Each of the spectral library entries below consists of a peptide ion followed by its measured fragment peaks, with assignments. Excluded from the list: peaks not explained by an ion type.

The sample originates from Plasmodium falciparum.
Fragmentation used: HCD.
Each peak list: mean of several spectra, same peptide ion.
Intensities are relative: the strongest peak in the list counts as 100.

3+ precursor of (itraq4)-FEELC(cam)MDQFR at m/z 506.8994
101.071	7	immonium Q
102.055	9	immonium E
104.053	22	immonium M
133.044	57	immonium C(cam)
145.109	21	intact tag
158.093	13	y1-NH3
175.120	30	y1
244.094	10	int DQ
264.185	5	a1
292.180	21	b1
305.162	12	y2-NH3
322.189	14	y2
375.135	5	int MDQ
393.228	4	a2
421.223	23	b2
432.237	5	y3-H2O
433.221	14	y3-NH3
450.248	48	y3
522.272	13	a3
550.266	100	b3
565.276	49	y4
635.356	7	a4
663.351	29	b4
696.317	44	y5
856.349	12	y6
Confidence: 0.99

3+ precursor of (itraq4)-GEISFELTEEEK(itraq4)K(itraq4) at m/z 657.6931
145.108	24	intact tag
174.135	14	a1
201.123	5	int IS
202.130	20	b1
207.113	23	int SF-CO
235.108	17	int SF
282.209	22	y2²⁺
291.215	76	y1
303.178	35	a2
331.173	100	b2
337.726	6	y3-H2O²⁺
346.731	16	y3²⁺
402.247	20	y4-H2O²⁺
411.252	18	y4²⁺
416.263	20	a3
444.258	53	b3
466.768	6	y5-H2O²⁺
475.773	12	y5²⁺
513.279	52	b4-H2O
526.298	29	y6²⁺
531.290	49	b4
563.412	37	y2
582.840	20	y7²⁺
638.355	6	y8-H2O²⁺
647.362	8	y8²⁺
650.363	10	a5
651.691	10	precursor-H2O³⁺
660.347	29	b5-H2O
674.446	9	y3-H2O
678.355	20	b5
692.455	18	y3
720.898	7	y9²⁺
764.412	13	y10²⁺
779.405	8	a6
803.490	9	y4-H2O
807.401	53	b6
820.952	4	y11²⁺
821.505	19	y4
920.487	8	b7
932.531	8	y5-H2O
950.542	19	y5
1051.589	26	y6
Confidence: 0.99

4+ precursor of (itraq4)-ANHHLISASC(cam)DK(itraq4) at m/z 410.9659
110.072	81	immonium H
131.082	3	int SA-CO
133.044	19	immonium C(cam)
145.109	12	intact tag
159.077	2	int SA
201.125	4	int IS
223.157	4	int HL-CO
251.152	5	int HL
283.642	4	y3²⁺
291.217	100	y1
294.146	3	b4-NH3²⁺
302.659	86	b4²⁺
330.191	6	b2
350.689	2	b5-NH3²⁺
359.202	46	b5²⁺
388.234	5	y2-H2O
406.245	36	y2
415.744	10	b6²⁺
439.257	22	a3
450.256	22	b7-H2O²⁺
459.262	7	b7²⁺
467.252	47	b3
485.774	3	b8-H2O²⁺
529.290	2	b9-H2O²⁺
549.249	3	y3-NH3
566.276	8	y3
576.317	7	a4
604.312	17	b4
717.396	3	b5
Confidence: 0.99